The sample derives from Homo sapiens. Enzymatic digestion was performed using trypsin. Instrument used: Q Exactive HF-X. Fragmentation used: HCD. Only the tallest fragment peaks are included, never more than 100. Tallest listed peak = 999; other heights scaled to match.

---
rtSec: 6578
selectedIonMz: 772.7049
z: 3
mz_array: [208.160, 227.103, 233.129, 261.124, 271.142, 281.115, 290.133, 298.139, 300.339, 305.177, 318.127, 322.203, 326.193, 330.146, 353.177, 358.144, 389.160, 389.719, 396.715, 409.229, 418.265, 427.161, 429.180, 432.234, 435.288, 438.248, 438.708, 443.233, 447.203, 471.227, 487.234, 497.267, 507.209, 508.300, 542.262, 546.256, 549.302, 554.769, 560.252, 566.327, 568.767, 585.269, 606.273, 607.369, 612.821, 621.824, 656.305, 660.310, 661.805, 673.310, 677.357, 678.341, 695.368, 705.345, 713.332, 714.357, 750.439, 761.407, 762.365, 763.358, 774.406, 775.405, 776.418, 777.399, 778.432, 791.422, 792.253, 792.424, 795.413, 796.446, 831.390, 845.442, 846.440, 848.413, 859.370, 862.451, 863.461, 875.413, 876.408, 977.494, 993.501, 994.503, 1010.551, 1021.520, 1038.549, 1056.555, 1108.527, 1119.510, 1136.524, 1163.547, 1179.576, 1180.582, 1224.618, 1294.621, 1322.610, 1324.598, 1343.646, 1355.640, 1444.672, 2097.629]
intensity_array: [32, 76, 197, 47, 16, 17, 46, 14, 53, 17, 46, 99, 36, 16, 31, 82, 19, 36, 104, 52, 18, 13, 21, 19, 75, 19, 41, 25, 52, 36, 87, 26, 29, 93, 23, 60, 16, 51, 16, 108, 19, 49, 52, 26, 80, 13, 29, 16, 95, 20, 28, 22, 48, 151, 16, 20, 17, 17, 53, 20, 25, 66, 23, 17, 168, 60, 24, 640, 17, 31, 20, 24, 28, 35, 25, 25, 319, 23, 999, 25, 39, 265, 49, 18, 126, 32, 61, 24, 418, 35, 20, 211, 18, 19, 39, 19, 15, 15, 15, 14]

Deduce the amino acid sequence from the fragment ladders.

Precursor m/z 772.7049 at 3+ works out to 2315.093 Da neutral mass.

Take water plus a proton (19.018) as the start and read the y series from the C-terminus:
y? 208.160: +189.142 = an unread stretch
y? 322.203: +114.043 = N
y? 435.288: +113.085 = L/I
y? 566.327: +131.039 = M
y? 695.368: +129.041 = E
y? 792.424: +97.056 = P
y? 863.461: +71.037 = A
y? 994.503: +131.042 = M
y? 1180.582: +186.079 = W
y? 1343.646: +163.064 = Y
The whole peptide (MH+) lies 972.45 above the last y ion, matching an unread stretch

b ions in order from the N-terminus, measured from a proton (1.007):
b? 326.193: +325.186 = an unread stretch
b? 507.209: +181.016 = T(+79.97)
b? 606.273: +99.064 = V
b? 705.345: +99.072 = V
b? 762.365: +57.020 = G
b? 876.408: +114.043 = N
b? 1136.524: +260.116 = possibly L/I + M(+15.99), or P + Y (order not shown)
b? 1322.610: +186.086 = W

Between the cleavages of b 876.408 and y 1343.646, by the precursor mass: 97.05 = P

These singly charged ions give only part of the sequence: [325.186 Da]T[+79.9663]VVGNPYWMAPEMLN[189.142 Da]. Mass does not tell L from I, so L stands for either.

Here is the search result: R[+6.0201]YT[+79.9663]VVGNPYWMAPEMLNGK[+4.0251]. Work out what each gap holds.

R[+6.0201]Y accounts for the 325.186 gap (calc. 325.185).
GK[+4.0251] accounts for the 189.142 gap (calc. 189.142).
The peptide's calculated mass is 2315.088 Da.

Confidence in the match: near certain
Ion assignments: 208.160: y2, 227.103: int(PE), 233.129: int(PY-CO), 261.124: int(PY), 271.142: int(VGN), 290.133: int(WM-CO), 298.139: int(APE), 305.177: y3-NH3, 318.127: int(WM), 322.203: y3, 326.193: b2, 353.177: b5^2, 358.144: int(PEM), 389.719: b7-H3PO4^2, 396.715: y7^2, 409.229: b3-H3PO4, 418.265: y4-NH3, 429.180: int(MAPE), 432.234: y8^2, 435.288: y4, 438.248: b8-H3PO4^2, 438.708: b7^2, 447.203: int(PYW), 471.227: int(PEML), 487.234: b8^2, 507.209: b3, 508.300: b4-H3PO4, 549.302: y5-NH3, 560.252: b9-NH3^2, 566.327: y5, 568.767: b9^2, 585.269: int(PEMLN), 606.273: b4, 607.369: b5-H3PO4, 612.821: b10-H3PO4^2, 661.805: b10^2, 677.357: y6-H2O, 678.341: y6-NH3, 695.368: y6, 705.345: b5, 762.365: b6, 774.406: y7-H2O, 778.432: b7-H3PO4, 792.424: y7, 845.442: y8-H2O, 846.440: y8-NH3, 848.413: a7, 863.461: y8, 876.408: b7, 994.503: y9, 1038.549: b9-H3PO4, 1108.527: a9, 1136.524: b9, 1163.547: y10-NH3, 1180.582: y10, 1224.618: b10-H3PO4, 1322.610: b10, 1343.646: y11